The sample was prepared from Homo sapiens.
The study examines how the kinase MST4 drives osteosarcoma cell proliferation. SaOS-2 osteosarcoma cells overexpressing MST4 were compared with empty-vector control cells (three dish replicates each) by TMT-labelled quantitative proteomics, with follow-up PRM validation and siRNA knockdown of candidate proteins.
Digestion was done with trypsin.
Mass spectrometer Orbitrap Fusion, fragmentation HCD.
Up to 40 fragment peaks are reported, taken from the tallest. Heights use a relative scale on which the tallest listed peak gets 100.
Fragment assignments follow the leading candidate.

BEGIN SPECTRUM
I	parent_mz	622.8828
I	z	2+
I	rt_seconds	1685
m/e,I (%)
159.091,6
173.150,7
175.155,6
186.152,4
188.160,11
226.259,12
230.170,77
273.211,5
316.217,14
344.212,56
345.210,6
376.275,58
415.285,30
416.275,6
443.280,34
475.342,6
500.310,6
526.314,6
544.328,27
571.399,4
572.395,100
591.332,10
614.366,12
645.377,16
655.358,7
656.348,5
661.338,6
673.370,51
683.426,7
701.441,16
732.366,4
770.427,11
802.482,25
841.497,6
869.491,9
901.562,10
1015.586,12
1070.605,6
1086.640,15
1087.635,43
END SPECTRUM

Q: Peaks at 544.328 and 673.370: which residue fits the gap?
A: A difference of 129.042 is observed; it matches glutamate (E), residue mass 129.043.

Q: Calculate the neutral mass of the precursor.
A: It comes to 1243.751 Da, via (m/z − 1.00728) × 2.

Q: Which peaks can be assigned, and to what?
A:
| m/z | ion |
|---|---|
| 376.275 | y1+ |
| 475.342 | y2+ |
| 572.395 | y3+ |
| 701.441 | y4+ |
| 802.482 | y5+ |
| 344.212 | b1+ |
| 443.280 | b2+ |
| 544.328 | b3+ |
| 673.370 | b4+ |
| 770.427 | b5+ |
| 869.491 | b6+ |
| 683.426 | y4-H2O+ |
| 526.314 | b3-H2O+ |
| 655.358 | b4-H2O+ |
| 656.348 | b4-NH3+ |
| 316.217 | a1+ |
| 415.285 | a2+ |
| 645.377 | a4+ |
| 841.497 | a6+ |
| 614.366 | precursor-NH3++ |
| 230.170 | intact tag |

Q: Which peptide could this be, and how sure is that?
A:
#1 (+229.16)-NVTEPVK(+229.16), 99%

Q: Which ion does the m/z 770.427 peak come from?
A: That's b5+ at m/z 770.427, in other words the first 5 residues (NVTEP), charge 1+.

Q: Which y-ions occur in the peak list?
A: y1, y2, y3, y4 and y5.

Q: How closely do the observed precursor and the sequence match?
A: Using the theoretical m/z of 622.8844, one obtains an error of -2.5 ppm.